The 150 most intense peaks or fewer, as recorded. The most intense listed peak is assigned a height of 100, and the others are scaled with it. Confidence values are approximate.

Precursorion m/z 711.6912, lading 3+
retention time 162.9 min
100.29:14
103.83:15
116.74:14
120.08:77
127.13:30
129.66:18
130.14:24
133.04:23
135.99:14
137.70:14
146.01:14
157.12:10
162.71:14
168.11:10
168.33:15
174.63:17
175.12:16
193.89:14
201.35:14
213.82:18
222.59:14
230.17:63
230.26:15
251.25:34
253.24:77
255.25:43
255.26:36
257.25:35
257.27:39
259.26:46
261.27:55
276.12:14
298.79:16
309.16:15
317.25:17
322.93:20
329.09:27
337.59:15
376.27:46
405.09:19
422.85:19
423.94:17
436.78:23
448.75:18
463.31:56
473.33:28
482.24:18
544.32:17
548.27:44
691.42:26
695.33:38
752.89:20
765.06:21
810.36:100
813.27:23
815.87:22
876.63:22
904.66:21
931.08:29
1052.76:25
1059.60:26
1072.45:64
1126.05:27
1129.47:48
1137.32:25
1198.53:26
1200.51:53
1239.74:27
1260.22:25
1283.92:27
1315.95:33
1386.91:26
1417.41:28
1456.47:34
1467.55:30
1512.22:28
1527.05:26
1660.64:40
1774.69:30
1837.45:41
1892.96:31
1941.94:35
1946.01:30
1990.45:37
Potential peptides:
1. [TMT6plex]-TC[Carbamidomethyl]GFDFN[Deamidated]GALEDISK[TMT6plex], probability 0.98
Elemental formula: C88[13C]8H147N19[15N]2O31S | Theoretical neutral mass: 2132.0502 Da | Precursor error: +0.8 ppm | Share of listed intensity explained: 29% | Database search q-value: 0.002 | Precursor neutral mass: 2132.052 Da | Order taken from the database: T1-G3, F6-N7, L10-E11, D12-I13
Interpreted peaks: immonium F 120.08; reporter ion 127.13; reporter ion 130.14; immonium C(cam) 133.04; intact tag 230.17; y1+ 376.27; y2+ 463.31; b3+ 548.27; y4+ 691.42; b4+ 695.33; b5+ 810.36; b7+ 1072.45; b8+ 1129.47; b9+ 1200.51

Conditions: The sample originates from Mytilus galloprovincialis. Conditions of this sample: material: oocytes; multiplexed conditions: seawater control, DMSO 1.5 M, ethylene glycol 1.5 M, each cryoprotectant with flash freezing or monitored slow freezing; fraction: 4. The digestion used trypsin. Spectra were acquired on LTQ Orbitrap Elite.